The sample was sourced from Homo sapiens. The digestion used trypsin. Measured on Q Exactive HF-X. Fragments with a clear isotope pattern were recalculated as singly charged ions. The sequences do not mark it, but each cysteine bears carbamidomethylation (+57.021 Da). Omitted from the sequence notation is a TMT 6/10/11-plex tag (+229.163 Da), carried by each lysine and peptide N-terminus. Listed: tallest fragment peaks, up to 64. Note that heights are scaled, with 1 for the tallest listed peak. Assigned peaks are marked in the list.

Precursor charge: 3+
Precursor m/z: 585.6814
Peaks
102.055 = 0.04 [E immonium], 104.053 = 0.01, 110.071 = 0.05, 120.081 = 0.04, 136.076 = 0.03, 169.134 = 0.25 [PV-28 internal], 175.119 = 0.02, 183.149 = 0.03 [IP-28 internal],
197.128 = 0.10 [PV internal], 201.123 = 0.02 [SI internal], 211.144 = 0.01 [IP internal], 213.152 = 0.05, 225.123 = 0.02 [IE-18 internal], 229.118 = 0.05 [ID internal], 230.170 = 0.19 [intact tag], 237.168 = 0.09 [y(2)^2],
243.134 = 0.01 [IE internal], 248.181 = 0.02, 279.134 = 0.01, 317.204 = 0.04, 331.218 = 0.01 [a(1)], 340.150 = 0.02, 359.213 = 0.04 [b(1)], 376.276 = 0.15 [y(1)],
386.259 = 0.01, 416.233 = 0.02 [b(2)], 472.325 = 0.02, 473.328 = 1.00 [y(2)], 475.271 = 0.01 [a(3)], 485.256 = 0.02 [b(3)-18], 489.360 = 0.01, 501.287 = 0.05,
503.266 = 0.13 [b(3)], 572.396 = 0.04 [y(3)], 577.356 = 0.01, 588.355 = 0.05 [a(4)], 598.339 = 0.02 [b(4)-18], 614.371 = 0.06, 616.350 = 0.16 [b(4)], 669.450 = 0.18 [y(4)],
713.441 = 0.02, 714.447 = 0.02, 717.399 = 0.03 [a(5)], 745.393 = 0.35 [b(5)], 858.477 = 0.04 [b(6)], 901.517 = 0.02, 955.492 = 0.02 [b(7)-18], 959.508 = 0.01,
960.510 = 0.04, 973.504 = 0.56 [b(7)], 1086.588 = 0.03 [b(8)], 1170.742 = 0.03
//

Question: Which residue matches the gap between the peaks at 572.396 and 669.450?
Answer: A gap of 97.054 fits proline (P), residue mass 97.053.

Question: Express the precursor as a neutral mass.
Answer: 1754.022 Da, found by subtracting 1.00728 from the m/z and multiplying the difference by 3.

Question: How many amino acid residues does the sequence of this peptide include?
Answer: It has 12 residues.

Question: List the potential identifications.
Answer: EGSIEIDIPVPK
Match confidence: almost certain